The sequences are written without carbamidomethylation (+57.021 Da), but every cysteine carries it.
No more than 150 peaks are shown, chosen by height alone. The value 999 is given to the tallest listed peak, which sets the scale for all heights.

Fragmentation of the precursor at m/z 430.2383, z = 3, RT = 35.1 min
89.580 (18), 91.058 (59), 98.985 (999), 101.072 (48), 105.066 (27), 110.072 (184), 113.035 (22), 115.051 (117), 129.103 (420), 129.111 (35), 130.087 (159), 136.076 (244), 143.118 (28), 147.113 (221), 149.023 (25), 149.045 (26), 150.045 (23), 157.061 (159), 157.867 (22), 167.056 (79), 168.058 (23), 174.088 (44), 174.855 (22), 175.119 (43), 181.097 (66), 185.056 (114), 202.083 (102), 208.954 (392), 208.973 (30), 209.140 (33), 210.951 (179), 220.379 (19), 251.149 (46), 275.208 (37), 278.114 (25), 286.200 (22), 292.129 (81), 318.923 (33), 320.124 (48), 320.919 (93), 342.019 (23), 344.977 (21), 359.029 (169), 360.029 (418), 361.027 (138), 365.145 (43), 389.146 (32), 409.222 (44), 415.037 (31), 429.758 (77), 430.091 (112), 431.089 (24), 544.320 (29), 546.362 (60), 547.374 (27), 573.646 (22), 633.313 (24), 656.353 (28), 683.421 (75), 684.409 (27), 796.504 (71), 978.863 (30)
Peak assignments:
147.113	y1+
275.208	y2+
546.362	y5+
683.421	y6+
796.504	y7+
544.320	y9++
202.083	b2+
365.145	b3+
129.103	y1-H2O+
130.087	y1-NH3+
185.056	b2-NH3+
174.088	a2+
409.222	internal LHSA
101.072	imm. Q
110.072	imm. H
136.076	imm. Y
Shortlist:
  SNYQLHSALKK: very high, 99%
Modified residues: none; Molecular formula: C57H93N17O17; Error: -0.4 ppm; Intensity explained: 32%; Bonds covered: 7 of 10; From protein: Phosphatidylethanolamine-binding protein (LtaPh_3218800, A0A640KQW7); Species: Leishmania tarentolae; Order not shown by the fragments: S1-N2, S7-L9

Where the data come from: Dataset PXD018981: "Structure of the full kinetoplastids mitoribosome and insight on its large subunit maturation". The study's record names Leishmania tarentolae and Trypanosoma cruzi cruzi. Proteins were proteolysed with trypsin. Acquisition was done on Q Exactive.